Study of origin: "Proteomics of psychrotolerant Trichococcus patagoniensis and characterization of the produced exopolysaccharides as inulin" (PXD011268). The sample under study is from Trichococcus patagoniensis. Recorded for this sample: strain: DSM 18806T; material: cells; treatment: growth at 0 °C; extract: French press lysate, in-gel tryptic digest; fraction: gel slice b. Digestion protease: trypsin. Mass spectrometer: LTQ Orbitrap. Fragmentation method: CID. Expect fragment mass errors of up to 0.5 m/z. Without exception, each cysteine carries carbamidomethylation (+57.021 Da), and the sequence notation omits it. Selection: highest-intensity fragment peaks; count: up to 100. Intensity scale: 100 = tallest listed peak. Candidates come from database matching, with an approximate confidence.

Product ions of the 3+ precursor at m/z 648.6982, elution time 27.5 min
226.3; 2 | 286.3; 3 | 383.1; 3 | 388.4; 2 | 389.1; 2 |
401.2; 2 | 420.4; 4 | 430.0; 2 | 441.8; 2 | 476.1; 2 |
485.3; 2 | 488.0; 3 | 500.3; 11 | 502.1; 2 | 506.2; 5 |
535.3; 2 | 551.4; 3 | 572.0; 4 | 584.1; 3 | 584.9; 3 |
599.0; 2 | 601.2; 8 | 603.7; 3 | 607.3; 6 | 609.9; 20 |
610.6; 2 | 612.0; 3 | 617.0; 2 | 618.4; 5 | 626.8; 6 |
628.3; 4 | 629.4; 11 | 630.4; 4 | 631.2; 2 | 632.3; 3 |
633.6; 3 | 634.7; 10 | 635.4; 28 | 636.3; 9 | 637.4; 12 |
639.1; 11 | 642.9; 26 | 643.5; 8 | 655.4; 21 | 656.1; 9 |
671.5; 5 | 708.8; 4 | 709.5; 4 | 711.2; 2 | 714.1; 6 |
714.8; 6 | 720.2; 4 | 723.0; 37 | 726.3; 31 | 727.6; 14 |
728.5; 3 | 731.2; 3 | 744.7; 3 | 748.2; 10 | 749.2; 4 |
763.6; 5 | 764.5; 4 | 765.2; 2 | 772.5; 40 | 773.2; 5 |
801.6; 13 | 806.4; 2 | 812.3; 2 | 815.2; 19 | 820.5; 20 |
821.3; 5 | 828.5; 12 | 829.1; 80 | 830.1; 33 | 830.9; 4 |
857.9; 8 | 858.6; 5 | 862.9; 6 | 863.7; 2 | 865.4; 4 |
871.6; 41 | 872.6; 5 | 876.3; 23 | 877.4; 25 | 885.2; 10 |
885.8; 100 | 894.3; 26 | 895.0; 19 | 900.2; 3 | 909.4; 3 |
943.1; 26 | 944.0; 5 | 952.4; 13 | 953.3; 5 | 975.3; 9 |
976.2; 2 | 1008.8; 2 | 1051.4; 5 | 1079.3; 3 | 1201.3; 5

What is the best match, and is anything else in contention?
REGYELQVSRPEVIIR
ID confidence: very strong
Lower-ranked matches: none in contention

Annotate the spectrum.
y3 +IIR 401.2
y4 +V 500.3
y5 +E 629.4
y6 +P 726.3
y11++ 655.4
y13++ +YE 801.6
y15++ +EG 894.3
b4 506.2
b5 +E 635.4
b6 +L 748.2
b7 +Q 876.3
b8 +V 975.3
b10++ +SR 609.9
b12++ +PE 723.0
b13++ +V 772.5
b14++ +I 829.1
b15++ +I 885.8
y8-NH3 952.4
b10-NH3++ or b10-H2O++ 601.2
prec-H2O+++ 642.9
y5 isotope 630.4
b5 isotope 636.3
b6 isotope 749.2
y8-NH3 isotope 953.3
b8 isotope 976.2

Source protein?
Large ribosomal subunit assembly factor BipA (bipA, A0A2T5IRC9), residues 379 to 394.

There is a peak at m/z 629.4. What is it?
Assignment for m/z 629.4: y5, i.e. the last 5 residues (EVIIR), charge 1+.

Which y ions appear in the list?
y3, y4, y5, y6, y11, y13 and y15.